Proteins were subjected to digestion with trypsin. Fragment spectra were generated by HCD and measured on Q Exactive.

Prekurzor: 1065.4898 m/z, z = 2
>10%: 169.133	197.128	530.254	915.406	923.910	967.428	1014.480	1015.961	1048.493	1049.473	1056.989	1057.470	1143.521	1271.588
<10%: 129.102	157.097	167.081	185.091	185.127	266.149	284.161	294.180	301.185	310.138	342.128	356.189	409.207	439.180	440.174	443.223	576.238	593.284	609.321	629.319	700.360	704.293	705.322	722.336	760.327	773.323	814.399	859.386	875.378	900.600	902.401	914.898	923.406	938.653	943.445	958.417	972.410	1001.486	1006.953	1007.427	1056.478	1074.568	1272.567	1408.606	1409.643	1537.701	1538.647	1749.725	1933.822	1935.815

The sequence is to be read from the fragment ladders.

Neutral mass 2128.965 Da (precursor m/z 1065.4898, 2+).

The y series is read from the C-terminus and starts from water plus a proton (19.018):
y1 185.127: +166.109 = R(+10.01)
y3 356.189: +171.062 = a mass that would fit G + N
y4 443.223: +87.034 = S
y5 530.254: +87.031 = S
y6 629.319: +99.065 = V
y7 700.360: +71.041 = A
y8 814.399: +114.039 = N
y9 943.445: +129.046 = E
y10 1014.480: +71.035 = A
y11 1143.521: +129.041 = E
y12 1271.588: +128.067 = Q
y14 1537.701: +266.113 = a mass that would fit E + H
What is left from the last y ion to MH+: 592.27 = a gap, not read here

b fragments, read from the N-terminus, starting with one proton (1.007):
b2 197.128: +196.121 = a mass that would fit P + V
b3 284.161: +87.033 = S
b ion 593.284: +309.123 = a gap, not read here
b ion 722.336: +129.052 = E
b ion 859.386: +137.050 = H

Together the steps give <196.121>S<309.123>EHQEAENAVSS<171.062>R(+10), with each open stretch written as its mass.

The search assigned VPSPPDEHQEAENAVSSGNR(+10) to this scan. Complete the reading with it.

The gap of 196.121 is VP, calculated 196.121.
The gap of 309.123 is PPD, calculated 309.132.
The gap of 171.062 is GN, calculated 171.064.
Calculated mass 2128.965 Da; observed 2128.965 Da.

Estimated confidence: 0.99
Peak identities: 157.10 int. PS-CO, 167.08 int. PS-H2O, 169.13 a2, 185.09 int. PS, 185.13 y1, 197.13 b2, 266.15 b3-H2O, 284.16 b3, 310.14 int. PPD, 342.13 int. PDE, 356.19 y3, 439.18 int. PPDE, 443.22 y4, 530.25 y5, 576.24 int. PPDEH, 593.28 b6, 629.32 y6, 700.36 y7, 704.29 int. PPDEHQ, 722.34 b7, 760.33 y14-H2O^2, 814.40 y8, 859.39 b8, 875.38 y16^2, 914.90 y17-H2O^2, 915.41 y17-NH3^2, 923.91 y17^2, 943.45 y9, 958.42 y18-H2O^2, 967.43 y18^2, 1006.95 y19-H2O^2, 1007.43 y19-NH3^2, 1014.48 y10, 1015.96 y19^2, 1056.48 precursor-H2O^2, 1056.99 precursor-NH3^2, 1143.52 y11, 1271.59 y12, 1537.70 y14, 1933.82 y18